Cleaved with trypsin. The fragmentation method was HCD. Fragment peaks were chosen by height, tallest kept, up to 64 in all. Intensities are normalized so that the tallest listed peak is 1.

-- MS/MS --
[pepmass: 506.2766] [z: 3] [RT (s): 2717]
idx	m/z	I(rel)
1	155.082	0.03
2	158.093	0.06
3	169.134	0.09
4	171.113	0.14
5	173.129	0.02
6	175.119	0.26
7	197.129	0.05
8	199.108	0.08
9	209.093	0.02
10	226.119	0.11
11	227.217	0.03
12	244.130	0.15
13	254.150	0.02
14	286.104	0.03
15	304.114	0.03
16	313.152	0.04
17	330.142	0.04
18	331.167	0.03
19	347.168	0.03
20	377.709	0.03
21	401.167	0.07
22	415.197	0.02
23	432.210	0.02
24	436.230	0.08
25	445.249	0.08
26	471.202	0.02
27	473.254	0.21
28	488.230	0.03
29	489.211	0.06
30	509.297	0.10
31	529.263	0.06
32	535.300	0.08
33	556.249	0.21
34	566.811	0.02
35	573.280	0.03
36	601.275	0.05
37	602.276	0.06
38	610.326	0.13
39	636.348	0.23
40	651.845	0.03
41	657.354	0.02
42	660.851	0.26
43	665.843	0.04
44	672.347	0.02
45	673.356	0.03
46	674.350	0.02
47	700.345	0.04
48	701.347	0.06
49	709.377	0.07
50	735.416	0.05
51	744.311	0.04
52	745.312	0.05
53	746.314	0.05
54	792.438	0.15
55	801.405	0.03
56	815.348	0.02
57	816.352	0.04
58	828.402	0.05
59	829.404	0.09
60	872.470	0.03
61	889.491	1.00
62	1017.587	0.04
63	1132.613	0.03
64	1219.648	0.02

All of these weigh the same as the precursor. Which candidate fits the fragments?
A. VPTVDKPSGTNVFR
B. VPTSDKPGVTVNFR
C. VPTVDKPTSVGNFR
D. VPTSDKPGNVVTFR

B: VPTSDKPGVTVNFR.

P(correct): 99%
Matched peaks:
ion	m/z
y8	889.49
y12^2	660.85
y1	175.12
y5	636.35
y13^3	473.25
y7	792.44
int DK	244.13
int PT-CO	171.11
y11^2	610.33
y9^2	509.30
a2	169.13
y4	535.30
y8^2	445.25
int PT	199.11
y3	436.23
y13^2	709.38
int PTSD	401.17
int PTSDK	529.26
y1-NH3	158.09
y6	735.42
b2	197.13
y9	1017.59
int PG	155.08
int TSD	304.11
y12-H2O^2	651.85
int TSD-H2O	286.10
y10	1132.61
y8-NH3	872.47
int PGV	254.15
int TSDK	432.21
y10^2	566.81
y11	1219.65